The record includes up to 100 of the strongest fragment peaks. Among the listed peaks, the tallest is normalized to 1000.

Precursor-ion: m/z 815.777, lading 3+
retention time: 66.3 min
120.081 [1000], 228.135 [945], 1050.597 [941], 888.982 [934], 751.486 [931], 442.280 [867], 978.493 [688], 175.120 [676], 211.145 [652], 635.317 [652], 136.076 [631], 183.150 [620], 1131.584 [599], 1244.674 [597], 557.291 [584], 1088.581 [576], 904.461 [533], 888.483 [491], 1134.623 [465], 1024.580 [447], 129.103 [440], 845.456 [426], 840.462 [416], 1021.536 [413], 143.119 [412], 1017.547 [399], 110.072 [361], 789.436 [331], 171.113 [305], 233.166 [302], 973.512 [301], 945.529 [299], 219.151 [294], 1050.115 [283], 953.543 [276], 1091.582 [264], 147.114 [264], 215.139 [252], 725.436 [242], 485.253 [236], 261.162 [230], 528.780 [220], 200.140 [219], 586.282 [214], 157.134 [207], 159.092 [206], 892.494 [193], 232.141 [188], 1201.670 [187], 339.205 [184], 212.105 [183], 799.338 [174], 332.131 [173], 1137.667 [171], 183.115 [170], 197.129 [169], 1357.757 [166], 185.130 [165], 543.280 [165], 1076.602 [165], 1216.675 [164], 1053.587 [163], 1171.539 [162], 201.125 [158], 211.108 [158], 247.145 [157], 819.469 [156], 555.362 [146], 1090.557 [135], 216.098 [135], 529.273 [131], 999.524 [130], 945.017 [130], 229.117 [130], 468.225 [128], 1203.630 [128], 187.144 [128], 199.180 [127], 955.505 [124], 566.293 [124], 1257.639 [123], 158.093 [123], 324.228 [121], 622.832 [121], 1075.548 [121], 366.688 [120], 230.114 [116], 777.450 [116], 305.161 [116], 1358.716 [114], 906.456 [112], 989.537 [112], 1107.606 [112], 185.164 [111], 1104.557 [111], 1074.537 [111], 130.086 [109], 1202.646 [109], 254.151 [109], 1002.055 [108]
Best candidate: RSVYEPLQTGLIAIDSM(ox)IPIGR
Chance of being right: 0.99
Mods: oxidation on M17 | Molecular formula: C108H181N29O33S | Intensity explained: 38% | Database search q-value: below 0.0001 | Order not fixed by the main ion series: R1-E5, T9-G10, S16-M17, P19-I20
Assigned peaks: 136.076 is immonium Y; 158.093 is y1-NH3; 175.120 is y1; 232.141 is y2; 324.228 is int(IPI); 339.205 is int(PLQ); 366.688 is b6 2+; 442.280 is y4; 528.780 is b9-H2O 2+; 529.273 is b9-NH3 2+; 555.362 is y5; 557.291 is b10-H2O 2+; 566.293 is b10 2+; 622.832 is b11 2+; 635.317 is b5; 725.436 is y7-CH4SO; 789.436 is y7; 840.462 is y8-CH4SO; 845.456 is b7; 904.461 is y8; 953.543 is y9-CH4SO; 955.505 is b8-H2O; 973.512 is b8; 999.524 is y9-H2O; 1017.547 is y9; 1024.580 is y10-CH4SO; 1088.581 is y10; 1107.606 is b20 2+; 1131.584 is b10; 1137.667 is y11-CH4SO; 1201.670 is y11; 1216.675 is a11; 1244.674 is b11; 1357.757 is b12

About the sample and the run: Peptides were produced with trypsin as the protease. Note that fragmentation was by HCD.